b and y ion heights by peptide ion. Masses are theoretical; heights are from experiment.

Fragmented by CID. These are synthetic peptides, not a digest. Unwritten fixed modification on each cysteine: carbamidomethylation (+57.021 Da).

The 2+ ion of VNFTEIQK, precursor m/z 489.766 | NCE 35
147.113;2 "y1"
214.119;32 "b2"
275.171;3 "y2"
361.187;14 "b3"
383.211;4 "y6++"
388.255;5 "y3"
440.232;7 "y7++"
462.235;3 "b4"
517.298;14 "y4"
591.277;2 "b5"
618.346;37 "y5"
704.361;2 "b6"
765.414;100 "y6"
832.420;6 "b7"
879.457;12 "y7"

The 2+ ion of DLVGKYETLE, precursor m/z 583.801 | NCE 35
229.118;30 "b2"
261.145;8 "y2"
328.187;25 "b3"
362.192;4 "y3"
453.732;3 "b8++"
469.745;37 "y8++"
491.235;6 "y4"
510.274;29 "b9++"
513.303;9 "b5"
526.287;6 "y9++"
654.298;8 "y5"
676.366;2 "b6"
782.393;5 "y6"
805.409;15 "b7"
839.415;100 "y7"
906.457;17 "b8"
938.483;55 "y8"
1019.541;40 "b9"

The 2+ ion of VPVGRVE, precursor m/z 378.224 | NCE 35
197.128;7 "b2"
280.164;4 "y5++"
296.197;2 "b3"
328.690;100 "y6++"
460.251;9 "y4"
559.320;20 "y5"
656.373;6 "y6"

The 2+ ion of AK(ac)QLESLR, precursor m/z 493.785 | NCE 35
175.119;5 "y1"
242.150;44 "b2"
288.203;6 "y2"
370.208;22 "b3"
373.214;1 "y6++"
375.235;24 "y3"
458.267;9 "y7++"
483.293;14 "b4"
504.278;25 "y4"
612.335;12 "b5"
617.362;37 "y5"
699.367;4 "b6"
745.420;100 "y6"
812.451;4 "b7"

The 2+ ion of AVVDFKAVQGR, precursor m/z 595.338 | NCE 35
171.113;3 "b2"
175.119;5 "y1"
232.140;6 "y2"
265.656;2 "y5++"
270.181;4 "b3"
329.703;5 "y6++"
360.199;16 "y3"
385.208;12 "b4"
403.238;41 "y7++"
459.267;30 "y4"
460.751;28 "y8++"
510.285;100 "y9++"
530.305;86 "y5"
532.277;14 "b5"
559.819;16 "y10++"
658.399;45 "y6"
660.372;6 "b6"
731.409;12 "b7"
805.468;39 "y7"
830.477;8 "b8"
920.495;33 "y8"
958.536;3 "b9"
1015.557;4 "b10"
1019.563;15 "y9"

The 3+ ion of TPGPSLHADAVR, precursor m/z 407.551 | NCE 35
199.108;15 "b2"
256.129;2 "b3"
334.677;7 "y6++"
345.224;17 "y3"
381.201;4 "b8++"
434.735;9 "y8++"
438.714;2 "b9++"
460.251;9 "y4"
474.233;4 "b10++"
483.262;43 "y9++"
511.773;100 "y10++"
531.289;22 "y5"
553.298;2 "b6"
560.299;41 "y11++"
668.347;4 "y6"

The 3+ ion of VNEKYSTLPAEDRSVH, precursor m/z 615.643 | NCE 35
214.119;3 "b2"
249.643;6 "y4++"
307.156;4 "y5++"
343.161;6 "b3"
371.678;1 "y6++"
407.196;2 "y7++"
455.723;100 "y8++"
471.256;2 "b4"
498.278;6 "y4"
512.265;6 "y9++"
516.772;2 "b9++"
562.788;4 "y10++"
606.304;8 "y11++"
634.320;5 "b5"
674.325;3 "b12++"
687.836;38 "y12++"
721.352;2 "b6"
742.348;12 "y6"
752.376;23 "b13++"
795.892;6 "b14++"
813.385;13 "y7"
816.405;13 "y14++"
822.399;13 "b7"
845.426;49 "b15++"
873.426;7 "y15++"
910.438;56 "y8"
935.483;25 "b8"
1347.643;3 "b12"

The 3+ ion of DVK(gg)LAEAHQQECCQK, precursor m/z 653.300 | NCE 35
215.103;2 "b2"
385.706;1 "b6++"
435.202;1 "y3"
457.241;25 "b3"
490.700;4 "y7++"
553.783;2 "b9++"
559.229;9 "y8++"
570.325;10 "b4"
595.233;35 "y4"
617.812;2 "b10++"
641.362;17 "b5"
659.269;2 "y10++"
694.788;60 "y11++"
724.275;3 "y5"
751.330;100 "y12++"
762.349;2 "b12++"
770.404;3 "b6"
852.334;3 "y6"
872.399;36 "y13++"
906.394;3 "b14++"
978.500;1 "b8"
980.392;2 "y7"

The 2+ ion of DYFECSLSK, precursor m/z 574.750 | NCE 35
234.145;10 "y2"
279.098;27 "b2"
347.229;6 "y3"
426.166;14 "b3"
434.261;15 "y4"
435.705;19 "y7++"
517.237;7 "y8++"
555.209;14 "b4"
594.292;32 "y5"
715.239;7 "b5"
723.334;40 "y6"
802.271;4 "b6"
870.403;100 "y7"
915.355;11 "b7"
1002.387;8 "b8"

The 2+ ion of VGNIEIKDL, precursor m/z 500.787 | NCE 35
157.097;5 "b2"
247.129;30 "y2"
271.140;27 "b3"
365.721;2 "y6++"
375.224;49 "y3"
377.727;3 "b7++"
384.224;30 "b4"
422.742;35 "y7++"
435.240;60 "b8++"
451.253;14 "y8++"
488.308;47 "y4"
513.267;12 "b5"
617.350;100 "y5"
626.351;27 "b6"
730.435;28 "y6"
754.446;55 "b7"
844.477;17 "y7"
869.473;29 "b8"
901.499;18 "y8"